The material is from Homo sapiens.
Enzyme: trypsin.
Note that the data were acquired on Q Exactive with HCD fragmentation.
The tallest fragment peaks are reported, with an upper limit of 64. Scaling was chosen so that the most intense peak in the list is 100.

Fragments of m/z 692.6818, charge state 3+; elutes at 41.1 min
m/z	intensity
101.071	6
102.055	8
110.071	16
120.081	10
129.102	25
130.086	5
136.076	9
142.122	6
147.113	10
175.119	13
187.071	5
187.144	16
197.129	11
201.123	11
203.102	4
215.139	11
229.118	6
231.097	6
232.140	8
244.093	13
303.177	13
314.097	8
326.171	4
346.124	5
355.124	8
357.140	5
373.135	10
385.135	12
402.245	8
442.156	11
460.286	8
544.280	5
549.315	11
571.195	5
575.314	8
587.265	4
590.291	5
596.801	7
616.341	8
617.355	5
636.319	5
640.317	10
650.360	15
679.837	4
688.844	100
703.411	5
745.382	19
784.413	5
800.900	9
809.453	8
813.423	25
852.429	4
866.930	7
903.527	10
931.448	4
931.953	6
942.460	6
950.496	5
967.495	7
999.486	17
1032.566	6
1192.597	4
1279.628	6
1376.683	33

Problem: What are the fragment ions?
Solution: [(175.119, "y(1) +R"), (460.286, "y(4) +TIA"), (575.314, "y(5) +D"), (703.411, "y(6) +K"), (903.527, "y(8) +SL"), (1032.566, "y(9) +E"), (1192.597, "y(10) +C[Carbamidomethyl]"), (596.801, "y(10)++"), (1279.628, "y(11) +S"), (640.317, "y(11)++"), (1376.683, "y(12) +P"), (688.844, "y(12)++"), (745.382, "y(13)++ +L"), (866.930, "y(15)++ +DQ"), (931.448, "y(16)++ +E"), (215.139, "b(2) +LT"), (587.265, "b(5) +EDQ"), (679.837, "y(12)-H2O++"), (800.900, "y(14)-NH3++"), (197.129, "b(2)-H2O"), (326.171, "b(3)-H2O"), (942.460, "b(17)-H2O++"), (187.144, "a(2)"), (201.123, "internal-SL"), (203.102, "internal-TE-CO"), (231.097, "internal-TE"), (244.093, "internal-DQ"), (346.124, "internal-TED"), (355.124, "internal-EDQ-H2O"), (373.135, "internal-EDQ"), (101.071, "immonium Q"), (102.055, "immonium E"), (931.953, "y(16)++ M+1")]

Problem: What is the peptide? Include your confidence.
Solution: LTEDQLPSC[Carbamidomethyl]ESLKDTIAR
Estimated confidence: confident

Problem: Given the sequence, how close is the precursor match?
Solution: The calculated value is m/z 692.6808, and the resulting error is +1.5 ppm.

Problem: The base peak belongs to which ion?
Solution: m/z 688.844 corresponds to y(12)++, i.e. the last 12 residues (PSCESLKDTIAR), charge 2+.